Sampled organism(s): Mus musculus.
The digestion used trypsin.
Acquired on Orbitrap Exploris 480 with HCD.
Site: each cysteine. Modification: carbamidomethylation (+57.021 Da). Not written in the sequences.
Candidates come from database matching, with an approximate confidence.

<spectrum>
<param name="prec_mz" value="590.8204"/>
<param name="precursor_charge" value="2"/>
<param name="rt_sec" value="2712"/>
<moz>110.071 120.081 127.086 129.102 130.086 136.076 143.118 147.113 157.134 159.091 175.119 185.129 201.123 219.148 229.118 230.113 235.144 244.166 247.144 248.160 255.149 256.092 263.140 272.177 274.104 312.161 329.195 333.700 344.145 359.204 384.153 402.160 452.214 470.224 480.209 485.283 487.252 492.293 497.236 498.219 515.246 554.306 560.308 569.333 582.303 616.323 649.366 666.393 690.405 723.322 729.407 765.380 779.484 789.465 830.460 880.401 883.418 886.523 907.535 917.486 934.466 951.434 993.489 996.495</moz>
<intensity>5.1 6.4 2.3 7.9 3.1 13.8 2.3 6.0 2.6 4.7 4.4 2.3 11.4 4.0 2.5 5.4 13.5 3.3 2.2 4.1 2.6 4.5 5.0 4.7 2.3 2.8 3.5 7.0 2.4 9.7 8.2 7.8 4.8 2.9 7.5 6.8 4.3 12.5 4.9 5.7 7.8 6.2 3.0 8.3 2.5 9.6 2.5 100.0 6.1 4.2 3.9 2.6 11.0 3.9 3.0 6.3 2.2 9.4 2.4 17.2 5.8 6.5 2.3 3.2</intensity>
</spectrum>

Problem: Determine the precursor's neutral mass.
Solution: Computed: 1179.626 Da. Method: (m/z − 1.00728) × 2.

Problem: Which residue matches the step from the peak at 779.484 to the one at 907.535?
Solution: A residue mass of 128.059, that of glutamine (Q), matches the observed gap of 128.051.

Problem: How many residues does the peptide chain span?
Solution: A total of 11 residues.

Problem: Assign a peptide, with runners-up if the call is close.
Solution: N(+0.98)GTQLPPIPSR (firm)

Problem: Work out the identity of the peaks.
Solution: 175.119 -> y1+, 230.113 -> internal TQ, 256.092 -> b3-H2O+, 274.104 -> b3+, 333.700 -> y6++, 359.204 -> y3+, 384.153 -> b4-H2O+, 402.160 -> b4+, 487.252 -> a5+, 497.236 -> b5-H2O+, 498.219 -> b5-NH3+, 515.246 -> b5+, 582.303 -> prec-NH3++, 649.366 -> y6-NH3+, 666.393 -> y6+, 779.484 -> y7+, 907.535 -> y8+

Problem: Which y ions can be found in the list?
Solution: y1, y3, y6, y7 and y8.